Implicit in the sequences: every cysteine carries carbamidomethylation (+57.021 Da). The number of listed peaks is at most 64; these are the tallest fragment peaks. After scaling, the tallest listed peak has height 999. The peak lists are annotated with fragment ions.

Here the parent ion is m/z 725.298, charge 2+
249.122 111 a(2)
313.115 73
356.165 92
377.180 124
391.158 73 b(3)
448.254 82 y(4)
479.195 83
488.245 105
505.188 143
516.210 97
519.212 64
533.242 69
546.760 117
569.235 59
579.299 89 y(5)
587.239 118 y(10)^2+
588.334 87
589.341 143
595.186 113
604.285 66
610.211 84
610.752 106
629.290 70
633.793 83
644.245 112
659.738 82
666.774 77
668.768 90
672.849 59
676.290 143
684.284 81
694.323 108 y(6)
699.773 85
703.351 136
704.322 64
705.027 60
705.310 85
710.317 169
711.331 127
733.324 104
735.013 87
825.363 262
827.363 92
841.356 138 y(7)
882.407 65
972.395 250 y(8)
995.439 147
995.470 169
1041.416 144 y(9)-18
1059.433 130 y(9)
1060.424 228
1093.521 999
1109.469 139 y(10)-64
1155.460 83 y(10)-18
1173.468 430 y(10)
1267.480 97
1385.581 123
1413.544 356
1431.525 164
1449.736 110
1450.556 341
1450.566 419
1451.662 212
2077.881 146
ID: FENSMM[Oxidation]DMGFPK, low; FENSM[Oxidation]MDMGFPK, low; FENSMMDM[Oxidation]GFPK, very low
Precursor neutral mass: 1448.581 Da

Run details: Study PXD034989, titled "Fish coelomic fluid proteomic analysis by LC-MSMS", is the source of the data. Digestion enzyme: trypsin. Tandem mass spectra were obtained on timsTOF Pro.